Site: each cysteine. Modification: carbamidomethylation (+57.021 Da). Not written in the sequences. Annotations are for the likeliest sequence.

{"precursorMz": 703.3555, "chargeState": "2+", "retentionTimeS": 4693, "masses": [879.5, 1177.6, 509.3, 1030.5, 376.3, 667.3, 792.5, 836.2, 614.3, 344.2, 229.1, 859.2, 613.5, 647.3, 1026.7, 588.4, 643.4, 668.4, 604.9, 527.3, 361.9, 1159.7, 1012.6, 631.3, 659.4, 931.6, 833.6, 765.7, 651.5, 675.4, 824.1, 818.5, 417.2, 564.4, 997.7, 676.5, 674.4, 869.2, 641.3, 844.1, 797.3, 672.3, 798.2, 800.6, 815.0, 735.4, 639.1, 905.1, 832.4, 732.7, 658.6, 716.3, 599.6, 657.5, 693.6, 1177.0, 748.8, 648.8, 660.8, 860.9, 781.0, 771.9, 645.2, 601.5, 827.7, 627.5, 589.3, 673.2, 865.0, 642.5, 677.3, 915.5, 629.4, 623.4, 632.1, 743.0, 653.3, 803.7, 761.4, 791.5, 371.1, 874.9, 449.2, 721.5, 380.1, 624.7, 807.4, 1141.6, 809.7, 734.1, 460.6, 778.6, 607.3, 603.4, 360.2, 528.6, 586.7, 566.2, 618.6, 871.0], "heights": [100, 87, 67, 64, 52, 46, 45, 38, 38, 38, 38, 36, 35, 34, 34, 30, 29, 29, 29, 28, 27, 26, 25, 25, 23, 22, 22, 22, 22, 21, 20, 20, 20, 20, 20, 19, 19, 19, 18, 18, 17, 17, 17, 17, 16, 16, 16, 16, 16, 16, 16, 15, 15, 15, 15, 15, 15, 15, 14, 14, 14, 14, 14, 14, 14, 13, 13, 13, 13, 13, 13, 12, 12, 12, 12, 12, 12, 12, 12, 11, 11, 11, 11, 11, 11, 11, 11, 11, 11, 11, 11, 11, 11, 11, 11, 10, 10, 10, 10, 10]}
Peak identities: [(229.1, "y(2)+ +PL"), (376.3, "y(3)+ +F"), (588.4, "y(5)+ +LV"), (792.5, "y(7)+ +GF"), (879.5, "y(8)+ +S"), (1026.7, "y(9)+ +F"), (380.1, "b(3)+ +(fo)-YST"), (527.3, "b(4)+ +F"), (614.3, "b(5)+ +S"), (818.5, "b(7)+ +GF"), (1030.5, "b(9)+ +LV"), (1177.6, "b(10)+ +F"), (509.3, "b(4)-H2O+"), (653.3, "b(6)-H2O+"), (589.3, "y(5)+ iso1")]
Potential peptides:
#1 (fo)-YSTFSGFLVFPL - favoured, 80%
#2 YS(fo)TFSGFLVFPL - outside chance, 5%
#3 none of these - outside chance, 15%
Precursor neutral mass: 1404.696 Da

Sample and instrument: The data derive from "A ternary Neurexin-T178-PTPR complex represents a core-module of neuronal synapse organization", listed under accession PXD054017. Organisms in this study: Mus musculus and Rattus norvegicus. Recorded for this sample: material: brain membrane fraction; genotype: HA-CBLN1 knock-in; treatment: affinity purification with anti-HA-CBLN1; method: Orbitrap Elite, CID top10. The proteins had been digested by trypsin. Fragment masses are of low resolution, good to about 0.5 m/z.